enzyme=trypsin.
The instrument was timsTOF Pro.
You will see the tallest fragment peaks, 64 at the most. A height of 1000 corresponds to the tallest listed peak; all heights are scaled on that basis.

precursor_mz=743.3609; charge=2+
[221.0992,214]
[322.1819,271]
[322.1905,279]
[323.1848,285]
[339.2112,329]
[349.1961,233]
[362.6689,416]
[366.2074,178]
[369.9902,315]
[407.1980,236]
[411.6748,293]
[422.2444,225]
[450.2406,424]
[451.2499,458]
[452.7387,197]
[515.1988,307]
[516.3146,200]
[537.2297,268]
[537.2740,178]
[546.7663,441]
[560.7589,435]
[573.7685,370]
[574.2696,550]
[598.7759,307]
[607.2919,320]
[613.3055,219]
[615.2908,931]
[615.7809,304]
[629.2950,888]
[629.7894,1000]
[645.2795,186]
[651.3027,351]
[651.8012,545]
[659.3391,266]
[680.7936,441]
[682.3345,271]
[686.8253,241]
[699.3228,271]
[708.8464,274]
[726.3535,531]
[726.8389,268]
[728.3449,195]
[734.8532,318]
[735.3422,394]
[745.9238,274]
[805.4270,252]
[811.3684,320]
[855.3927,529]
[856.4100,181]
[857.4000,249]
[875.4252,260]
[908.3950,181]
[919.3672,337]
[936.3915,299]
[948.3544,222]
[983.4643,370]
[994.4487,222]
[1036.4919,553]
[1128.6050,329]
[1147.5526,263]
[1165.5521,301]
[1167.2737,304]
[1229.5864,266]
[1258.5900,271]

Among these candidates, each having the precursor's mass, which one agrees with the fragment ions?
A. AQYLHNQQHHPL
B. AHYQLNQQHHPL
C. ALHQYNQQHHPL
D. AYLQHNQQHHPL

The answer is C.

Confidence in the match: 0.98
Ion assignments: 629.2950 (b10 2+) | 1036.4919 (y8) | 574.2696 (y9-NH3 2+) | 651.8012 (y10 2+ M+1) | 855.3927 (b7) | 560.7589 (b9 2+) | 450.2406 (b4) | 983.4643 (b8) | 651.3027 (y10 2+) | 734.8532 (prec-NH3 2+) | 322.1905 (b3) | 699.3228 (y11-NH3 2+) | 613.3055 (b5) | 856.4100 (y7-NH3) | 366.2074 (y3)